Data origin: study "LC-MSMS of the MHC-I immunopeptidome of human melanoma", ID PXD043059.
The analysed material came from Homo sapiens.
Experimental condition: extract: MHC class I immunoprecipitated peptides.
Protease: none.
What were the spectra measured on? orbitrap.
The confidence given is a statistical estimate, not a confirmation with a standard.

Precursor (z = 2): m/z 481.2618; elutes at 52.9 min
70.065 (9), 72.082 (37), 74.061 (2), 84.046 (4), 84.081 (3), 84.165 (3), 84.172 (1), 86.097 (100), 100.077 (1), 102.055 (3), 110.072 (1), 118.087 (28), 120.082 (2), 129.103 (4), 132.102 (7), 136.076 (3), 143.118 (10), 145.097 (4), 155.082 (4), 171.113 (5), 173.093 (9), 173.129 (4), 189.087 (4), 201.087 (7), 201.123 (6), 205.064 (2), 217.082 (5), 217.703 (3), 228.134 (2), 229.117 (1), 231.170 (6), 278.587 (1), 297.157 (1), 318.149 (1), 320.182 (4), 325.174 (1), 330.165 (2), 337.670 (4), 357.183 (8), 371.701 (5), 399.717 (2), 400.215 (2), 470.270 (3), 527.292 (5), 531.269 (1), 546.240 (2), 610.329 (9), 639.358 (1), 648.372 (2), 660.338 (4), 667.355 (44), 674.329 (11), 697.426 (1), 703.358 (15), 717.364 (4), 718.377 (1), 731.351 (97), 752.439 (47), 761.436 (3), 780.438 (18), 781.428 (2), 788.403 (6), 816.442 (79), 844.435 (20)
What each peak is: 118.087 (y1), 231.170 (y2), 761.436 (y7), 201.087 (b2), 357.183 (b3), 470.270 (b4), 527.292 (b5), 674.329 (b6), 337.670 (b6^2), 731.351 (b7), 844.435 (b8), 100.077 (y1-H2O), 610.329 (b6-CH4SO), 667.355 (b7-CH4SO), 780.438 (b8-CH4SO), 173.093 (a2), 703.358 (a7), 816.442 (a8), 143.118 (LG-CO internal), 171.113 (LG internal), 205.064 (GM(+15.99) internal), 318.149 (LGM(+15.99) internal), 72.082 (imm V), 84.046 (imm E-H2O), 86.097 (imm L/I), 102.055 (imm E)
ID: AERLGM(+15.99)GLV (confident)
Molecular formula: C40H72N12O13S | Calculated mass: 960.5063 Da | Mass error: +2.9 ppm | Share of listed intensity explained: 77% | Backbone bonds with an ion: 7 of 8 | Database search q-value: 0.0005